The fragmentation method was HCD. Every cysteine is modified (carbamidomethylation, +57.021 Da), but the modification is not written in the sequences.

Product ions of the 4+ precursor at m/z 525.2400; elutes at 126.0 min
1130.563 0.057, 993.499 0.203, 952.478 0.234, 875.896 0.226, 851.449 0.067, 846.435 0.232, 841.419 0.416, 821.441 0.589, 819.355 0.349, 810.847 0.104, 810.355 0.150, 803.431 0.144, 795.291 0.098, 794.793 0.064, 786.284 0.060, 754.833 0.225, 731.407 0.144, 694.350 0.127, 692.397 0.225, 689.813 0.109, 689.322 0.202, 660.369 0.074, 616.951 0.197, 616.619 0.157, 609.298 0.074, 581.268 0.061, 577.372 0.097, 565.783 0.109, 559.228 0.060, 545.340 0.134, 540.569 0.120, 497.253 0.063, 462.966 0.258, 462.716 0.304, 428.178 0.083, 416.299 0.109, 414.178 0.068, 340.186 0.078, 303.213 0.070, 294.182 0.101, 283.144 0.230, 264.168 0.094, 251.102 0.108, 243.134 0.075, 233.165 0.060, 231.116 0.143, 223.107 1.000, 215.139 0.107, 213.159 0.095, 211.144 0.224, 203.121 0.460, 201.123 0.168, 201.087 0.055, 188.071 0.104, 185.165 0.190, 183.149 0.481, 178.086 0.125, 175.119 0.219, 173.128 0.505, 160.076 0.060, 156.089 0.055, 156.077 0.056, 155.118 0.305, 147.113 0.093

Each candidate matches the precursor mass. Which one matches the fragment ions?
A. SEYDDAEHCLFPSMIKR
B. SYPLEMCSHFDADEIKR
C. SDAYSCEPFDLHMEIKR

B fits best. How many b and y ions does each candidate match? 3 for A, 17 for B and 4 for C.

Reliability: confident
Annotation: [(175.119, "y(1)"), (303.213, "y(2)"), (416.299, "y(3)"), (545.340, "y(4)"), (660.369, "y(5)"), (731.407, "y(6)"), (846.435, "y(7)"), (993.499, "y(8)"), (497.253, "y(8) 2+"), (1130.563, "y(9)"), (565.783, "y(9) 2+"), (609.298, "y(10) 2+"), (754.833, "y(12) 2+"), (819.355, "y(13) 2+"), (875.896, "y(14) 2+"), (616.619, "y(15) 3+"), (462.716, "y(15) 4+"), (251.102, "b(2)"), (264.168, "y(4)-H2O 2+"), (810.355, "y(13)-H2O 2+"), (810.847, "y(13)-NH3 2+"), (223.107, "a(2)"), (340.186, "PLE internal"), (462.966, "y(15) 4+ iso1"), (616.951, "y(15) 3+ iso1")]